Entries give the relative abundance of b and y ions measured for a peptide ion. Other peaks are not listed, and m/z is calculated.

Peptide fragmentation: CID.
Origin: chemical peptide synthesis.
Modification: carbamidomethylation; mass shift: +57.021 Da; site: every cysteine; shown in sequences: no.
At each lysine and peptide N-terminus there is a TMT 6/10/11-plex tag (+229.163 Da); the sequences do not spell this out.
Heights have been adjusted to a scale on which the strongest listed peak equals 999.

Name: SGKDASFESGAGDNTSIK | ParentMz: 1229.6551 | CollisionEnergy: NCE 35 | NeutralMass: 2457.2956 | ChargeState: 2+
Peak | mass/charge | rel. int. | Annotation
1 | 376.28 | 130 | y1
2 | 489.36 | 60 | y2
3 | 576.39 | 100 | y3
4 | 677.44 | 50 | y4
5 | 731.48 | 80 | b3
6 | 748.39 | 50 | b11++
7 | 791.48 | 819 | y5
8 | 834.42 | 30 | b13++
9 | 846.51 | 999 | b4
10 | 891.44 | 20 | b14++
11 | 906.51 | 50 | y6
12 | 917.55 | 80 | b5
13 | 941.96 | 20 | b15++
14 | 963.53 | 130 | y7
15 | 985.48 | 60 | b16++
16 | 1004.58 | 90 | b6
17 | 1034.57 | 50 | y8
18 | 1042.02 | 60 | b17++
19 | 1043.05 | 30 | y16++
20 | 1071.56 | 120 | y17++
21 | 1091.59 | 110 | y9
22 | 1151.65 | 390 | b7
23 | 1178.62 | 280 | y10
24 | 1280.69 | 320 | b8
25 | 1307.66 | 80 | y11
26 | 1367.72 | 90 | b9
27 | 1424.74 | 50 | b10
28 | 1454.73 | 90 | y12
29 | 1495.78 | 130 | b11
30 | 1541.76 | 90 | y13
31 | 1552.80 | 50 | b12
32 | 1612.80 | 749 | y14
33 | 1667.83 | 959 | b13
34 | 1727.83 | 80 | y15
35 | 1781.87 | 50 | b14
36 | 1882.92 | 50 | b15
37 | 1969.95 | 50 | b16

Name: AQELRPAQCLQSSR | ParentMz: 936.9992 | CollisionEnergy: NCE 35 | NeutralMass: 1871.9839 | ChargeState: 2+
Peak | mass/charge | rel. int. | Annotation
1 | 301.21 | 57 | b1
2 | 429.27 | 200 | b2
3 | 477.24 | 57 | y4
4 | 558.31 | 657 | b3
5 | 590.33 | 86 | y5
6 | 642.34 | 86 | b9++
7 | 658.35 | 885 | y11++
8 | 671.39 | 143 | b4
9 | 698.88 | 114 | b10++
10 | 722.87 | 114 | y12++
11 | 750.36 | 114 | y6
12 | 762.91 | 342 | b11++
13 | 786.90 | 171 | y13++
14 | 806.43 | 285 | b12++
15 | 827.49 | 485 | b5
16 | 849.94 | 457 | b13++
17 | 878.41 | 257 | y7
18 | 949.45 | 57 | y8
19 | 995.58 | 86 | b7
20 | 1046.50 | 999 | y9
21 | 1123.64 | 114 | b8
22 | 1202.61 | 57 | y10
23 | 1315.69 | 371 | y11
24 | 1396.76 | 114 | b10
25 | 1524.82 | 114 | b11
26 | 1611.85 | 29 | b12
27 | 1698.88 | 314 | b13

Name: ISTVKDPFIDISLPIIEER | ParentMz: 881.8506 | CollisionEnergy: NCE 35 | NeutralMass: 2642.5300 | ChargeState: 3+
Peak | mass/charge | rel. int. | Annotation
1 | 304.16 | 30 | y2
2 | 343.25 | 30 | b1
3 | 430.29 | 20 | b2
4 | 494.33 | 50 | b5++
5 | 531.33 | 20 | b3
6 | 551.85 | 999 | b6++
7 | 600.37 | 10 | b7++
8 | 630.40 | 20 | b4
9 | 673.91 | 120 | b8++
10 | 730.45 | 100 | b9++
11 | 756.43 | 120 | y6
12 | 787.96 | 460 | b10++
13 | 844.51 | 100 | b11++
14 | 869.51 | 20 | y7
15 | 888.02 | 40 | b12++
16 | 944.56 | 80 | b13++
17 | 956.54 | 80 | y8
18 | 993.09 | 10 | b14++
19 | 1007.57 | 30 | y15++
20 | 1049.63 | 30 | b15++
21 | 1057.11 | 10 | y16++
22 | 1069.63 | 190 | y9
23 | 1102.69 | 50 | b6
24 | 1106.17 | 10 | b16++
25 | 1107.63 | 20 | y17++
26 | 1151.15 | 100 | y18++
27 | 1170.70 | 40 | b17++
28 | 1184.65 | 90 | y10
29 | 1235.22 | 30 | b18++
30 | 1297.74 | 30 | y11
31 | 1541.86 | 350 | y13